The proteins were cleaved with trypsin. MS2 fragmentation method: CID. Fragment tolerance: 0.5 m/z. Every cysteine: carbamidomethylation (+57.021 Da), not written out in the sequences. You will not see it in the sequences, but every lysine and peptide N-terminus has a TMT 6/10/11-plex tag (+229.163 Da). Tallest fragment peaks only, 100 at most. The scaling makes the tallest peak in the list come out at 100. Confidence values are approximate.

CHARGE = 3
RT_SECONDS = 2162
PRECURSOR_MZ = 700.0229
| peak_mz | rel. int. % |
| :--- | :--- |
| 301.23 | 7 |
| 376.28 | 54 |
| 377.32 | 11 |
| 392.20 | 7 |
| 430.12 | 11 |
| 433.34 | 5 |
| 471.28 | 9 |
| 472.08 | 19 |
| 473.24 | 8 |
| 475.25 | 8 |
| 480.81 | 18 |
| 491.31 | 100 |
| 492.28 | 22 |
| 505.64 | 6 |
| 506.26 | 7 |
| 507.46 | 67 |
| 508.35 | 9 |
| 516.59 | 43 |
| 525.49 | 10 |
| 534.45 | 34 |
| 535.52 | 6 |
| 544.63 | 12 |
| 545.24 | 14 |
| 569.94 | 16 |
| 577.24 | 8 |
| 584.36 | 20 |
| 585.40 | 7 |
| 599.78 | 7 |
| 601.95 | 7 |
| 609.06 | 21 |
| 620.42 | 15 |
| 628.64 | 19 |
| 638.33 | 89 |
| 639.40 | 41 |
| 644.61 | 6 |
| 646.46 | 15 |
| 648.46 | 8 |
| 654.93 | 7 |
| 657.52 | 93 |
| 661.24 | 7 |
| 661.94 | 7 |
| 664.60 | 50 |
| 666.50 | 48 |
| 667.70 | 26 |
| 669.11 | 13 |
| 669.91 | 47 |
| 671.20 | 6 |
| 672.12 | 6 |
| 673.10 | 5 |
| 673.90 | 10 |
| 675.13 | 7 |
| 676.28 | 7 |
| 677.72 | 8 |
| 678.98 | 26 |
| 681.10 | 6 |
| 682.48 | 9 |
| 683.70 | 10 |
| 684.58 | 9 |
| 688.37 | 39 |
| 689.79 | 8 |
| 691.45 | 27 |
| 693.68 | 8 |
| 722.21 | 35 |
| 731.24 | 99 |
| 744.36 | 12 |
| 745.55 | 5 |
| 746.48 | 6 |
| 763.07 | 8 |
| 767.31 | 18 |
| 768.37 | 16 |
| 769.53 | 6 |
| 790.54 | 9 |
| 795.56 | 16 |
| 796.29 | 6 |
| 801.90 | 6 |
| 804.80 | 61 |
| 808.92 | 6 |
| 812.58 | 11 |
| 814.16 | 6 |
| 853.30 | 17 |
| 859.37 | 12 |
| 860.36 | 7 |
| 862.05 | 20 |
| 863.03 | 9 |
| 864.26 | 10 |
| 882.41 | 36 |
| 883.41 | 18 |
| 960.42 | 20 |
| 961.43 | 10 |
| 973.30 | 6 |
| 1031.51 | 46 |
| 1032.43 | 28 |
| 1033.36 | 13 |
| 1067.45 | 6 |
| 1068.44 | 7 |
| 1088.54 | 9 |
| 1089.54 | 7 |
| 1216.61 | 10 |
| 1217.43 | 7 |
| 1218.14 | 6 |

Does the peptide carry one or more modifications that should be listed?
No modifications to list.

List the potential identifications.
LQLCDTAGQDEFDK
Conf.: 99%

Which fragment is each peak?
y1 376.28
y1 13C 377.32
b2 471.28
y2 491.31
y2 13C 492.28
b7-H2O++ 507.46
b7++ 516.59
y7++ 534.45
b8++ 545.24
y8++ 569.94
b3 584.36
b3 13C 585.40
b9-H2O++ 599.78
b9++ 609.06
y9++ or y3-H2O 620.42
y3 638.33
y3 13C 639.40
b10-H2O++ 657.52
b10++ 666.50
y10++ 677.72
b11++ 731.24
b4 744.36
b4 13C 745.55
y4 767.31
b12-H2O++ 795.56
b12++ 804.80
b5 859.37
b5 13C 860.36
b13++ 862.05
y5 882.41
y5 13C 883.41
b6 960.42
b6 13C 961.43
b7 1031.51
b7 13C 1032.43
y7 1067.45
b8 1088.54
b8 13C 1089.54
b9 1216.61
b9 13C 1217.43

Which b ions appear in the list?
b2, b3, b4, b5, b6, b7, b8, b9, b10, b11, b12 and b13.

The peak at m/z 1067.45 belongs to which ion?
For m/z 1067.45, the assignment is y7: the last 7 residues (GQDEFDK), charge 1+.